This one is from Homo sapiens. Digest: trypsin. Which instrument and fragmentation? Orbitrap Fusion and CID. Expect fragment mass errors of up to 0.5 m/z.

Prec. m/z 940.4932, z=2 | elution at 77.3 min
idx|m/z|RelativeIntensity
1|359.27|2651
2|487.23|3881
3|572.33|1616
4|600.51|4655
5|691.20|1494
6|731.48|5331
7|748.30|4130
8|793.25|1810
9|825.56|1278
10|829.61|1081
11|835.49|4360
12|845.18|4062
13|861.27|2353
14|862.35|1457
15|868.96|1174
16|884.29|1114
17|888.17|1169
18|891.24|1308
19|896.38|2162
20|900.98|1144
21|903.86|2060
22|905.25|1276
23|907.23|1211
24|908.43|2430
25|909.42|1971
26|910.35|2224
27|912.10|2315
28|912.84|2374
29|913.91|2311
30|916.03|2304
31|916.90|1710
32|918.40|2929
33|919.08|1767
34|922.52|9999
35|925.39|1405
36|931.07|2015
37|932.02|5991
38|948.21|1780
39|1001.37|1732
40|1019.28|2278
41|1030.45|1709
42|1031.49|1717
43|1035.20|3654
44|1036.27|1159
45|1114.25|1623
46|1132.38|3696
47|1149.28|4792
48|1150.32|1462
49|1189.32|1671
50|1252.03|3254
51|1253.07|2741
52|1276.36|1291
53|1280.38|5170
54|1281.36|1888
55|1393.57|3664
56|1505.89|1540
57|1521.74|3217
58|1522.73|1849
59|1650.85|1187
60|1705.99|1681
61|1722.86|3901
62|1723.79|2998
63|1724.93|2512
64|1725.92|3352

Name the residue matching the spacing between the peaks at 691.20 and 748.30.
The spacing of 57.10 matches glycine (G), whose residue mass is 57.02.

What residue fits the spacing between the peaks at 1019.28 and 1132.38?
Delta = 113.10; match: leucine or isoleucine (L/I) (residue mass 113.08).

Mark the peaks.
691.20 → y7
748.30 → y8 +G
861.27 → y9 +L
948.21 → y10 +S
1035.20 → y11 +S
1149.28 → y12 +N
1280.38 → y13 +M
1393.57 → y14 +L
1521.74 → y15 +Q
359.27 → b1 +(tmt)-E
487.23 → b2 +Q
731.48 → b4 +LM
845.18 → b5 +N
1019.28 → b7 +SS
1132.38 → b8 +L
1189.32 → b9 +G
1276.36 → b10 +S
1001.37 → b7-H2O
572.33 → a3
862.35 → y9 isotope
1036.27 → y11 isotope
1150.32 → y12 isotope
1281.36 → y13 isotope
1522.73 → y15 isotope

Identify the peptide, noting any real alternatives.
(tmt)-EQLMNSSLGSGTASLR [0.99]

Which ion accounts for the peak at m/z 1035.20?
For m/z 1035.20, the assignment is y11: the last 11 residues (SSLGSGTASLR), charge 1+.

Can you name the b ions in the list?
b1, b2, b4, b5, b7, b8, b9 and b10.